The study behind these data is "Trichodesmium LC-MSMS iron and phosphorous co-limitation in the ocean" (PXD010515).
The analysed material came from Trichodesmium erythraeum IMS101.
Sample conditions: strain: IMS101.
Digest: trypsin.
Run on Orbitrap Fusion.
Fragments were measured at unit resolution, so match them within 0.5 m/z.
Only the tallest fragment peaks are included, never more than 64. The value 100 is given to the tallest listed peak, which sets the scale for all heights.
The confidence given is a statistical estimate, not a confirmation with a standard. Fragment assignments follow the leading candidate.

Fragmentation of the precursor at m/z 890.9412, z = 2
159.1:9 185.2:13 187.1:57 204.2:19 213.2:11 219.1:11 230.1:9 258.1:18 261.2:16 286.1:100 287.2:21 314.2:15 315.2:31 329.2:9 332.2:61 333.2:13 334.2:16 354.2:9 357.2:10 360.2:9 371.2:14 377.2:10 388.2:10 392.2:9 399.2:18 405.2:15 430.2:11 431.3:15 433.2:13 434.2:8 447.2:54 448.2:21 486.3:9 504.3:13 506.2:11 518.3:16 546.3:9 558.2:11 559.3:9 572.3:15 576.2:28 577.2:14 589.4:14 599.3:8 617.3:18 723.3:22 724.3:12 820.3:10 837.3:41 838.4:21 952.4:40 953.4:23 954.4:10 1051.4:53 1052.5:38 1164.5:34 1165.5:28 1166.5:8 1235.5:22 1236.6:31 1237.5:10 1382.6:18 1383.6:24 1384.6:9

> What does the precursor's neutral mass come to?
1779.868 Da. Working: subtract the proton mass 1.00728 from the m/z, then multiply by 2.

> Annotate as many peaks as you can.
y2 = 204.2 | y3 = 332.2 | y4 = 447.2 | y5 = 576.2 | y6 = 723.3 | y7 = 837.3 | y8 = 952.4 | y9 = 1051.4 | y10 = 1164.5 | y11 = 1235.5 | y12 = 1382.6 | b2 = 187.1 | b3 = 286.1 | b4 = 399.2 | b5 = 546.3 | b6 = 617.3 | y3-18 = 314.2 | y3-17 = 315.2 | y4-17 = 430.2 | y5-18 = 558.2 | y7-17 = 820.3 | b6-18 = 599.3 | a2 = 159.1 | a3 = 258.1 | a4 = 371.2 | a5 = 518.3 | a6 = 589.4 | y4 iso1 = 448.2 | y5 iso1 = 577.2 | y6 iso1 = 724.3 | y7 iso1 = 838.4 | y8 iso1 = 953.4 | y9 iso1 = 1052.5 | y10 iso1 = 1165.5

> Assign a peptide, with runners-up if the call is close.
GEVIFALVDNFEDQGK, confident

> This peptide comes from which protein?
Carbohydrate-selective porin OprB (Tery_1234, Q116J0), residues 234 to 249.